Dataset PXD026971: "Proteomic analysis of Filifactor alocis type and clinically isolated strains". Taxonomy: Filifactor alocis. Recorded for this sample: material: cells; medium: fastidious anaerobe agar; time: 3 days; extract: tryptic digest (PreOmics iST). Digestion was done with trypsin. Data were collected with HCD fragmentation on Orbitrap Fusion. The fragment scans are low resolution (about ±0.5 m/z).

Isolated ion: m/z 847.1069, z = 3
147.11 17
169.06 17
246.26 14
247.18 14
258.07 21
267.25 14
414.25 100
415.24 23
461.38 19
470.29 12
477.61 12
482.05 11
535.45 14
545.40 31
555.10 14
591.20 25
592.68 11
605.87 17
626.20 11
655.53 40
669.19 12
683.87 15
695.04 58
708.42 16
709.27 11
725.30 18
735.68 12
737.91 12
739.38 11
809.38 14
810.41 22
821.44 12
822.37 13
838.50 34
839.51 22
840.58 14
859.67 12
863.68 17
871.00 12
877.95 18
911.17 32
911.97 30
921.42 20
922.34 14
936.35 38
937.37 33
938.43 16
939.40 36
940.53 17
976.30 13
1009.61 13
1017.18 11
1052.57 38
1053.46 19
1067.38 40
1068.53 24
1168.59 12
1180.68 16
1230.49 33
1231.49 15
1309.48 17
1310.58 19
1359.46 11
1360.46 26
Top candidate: VPTRAEAITLQEYMDLYMPAVK, 0.99
Mods: none | Mass error: +5.0 ppm | Share of listed intensity explained: 56% | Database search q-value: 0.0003 | From protein: Copper amine oxidase-like N-terminal domain-containing protein (HMPREF0389_01643, D6GU53) | Position in protein: 336-357 | Organism: Filifactor alocis | Order not fixed by the main ion series: V1-A7, P19-A20
Ion assignments:
- 147.11: y1
- 169.06: a2
- 246.26: y2
- 414.25: y4
- 415.24: y4 M+1
- 470.29: b9 2+
- 545.40: y5
- 591.20: b11 2+
- 655.53: b12 2+
- 708.42: y6
- 725.30: b7
- 810.41: a8
- 821.44: y7
- 838.50: b8
- 839.51: b8 M+1
- 921.42: b9-H2O
- 922.34: b9-H2O M+1
- 936.35: y8
- 939.40: b9
- 940.53: b9 M+1
- 1052.57: b10
- 1053.46: b10 M+1
- 1067.38: y9
- 1068.53: y9 M+1
- 1180.68: b11
- 1230.49: y10
- 1231.49: y10 M+1
- 1309.48: b12
- 1359.46: y11